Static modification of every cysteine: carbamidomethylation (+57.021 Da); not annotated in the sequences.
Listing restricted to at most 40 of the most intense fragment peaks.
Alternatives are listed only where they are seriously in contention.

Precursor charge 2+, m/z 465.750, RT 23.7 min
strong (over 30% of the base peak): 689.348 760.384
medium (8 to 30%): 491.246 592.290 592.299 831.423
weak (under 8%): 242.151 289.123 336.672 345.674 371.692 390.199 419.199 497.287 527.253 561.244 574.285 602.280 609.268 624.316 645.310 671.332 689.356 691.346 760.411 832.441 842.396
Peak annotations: 390.199: y4; 491.246: y5 +T; 592.290: y6 +T; 689.348: y7 +P; 760.384: y8 +A; 831.423: y9 +A; 242.151: b3 +VAA; 574.285: y6-H2O; 671.332: y7-H2O; 371.692: y8-H2O++
ID: VAAPTTGGEK
P(correct): 99%
Modifications: none; Elemental formula: C39H67N11O15; Matched intensity: 84%; Measured neutral mass: 929.485 Da; Order taken from the database: G7-K10

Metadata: For digestion, trypsin was used. These spectra were measured on timsTOF HT.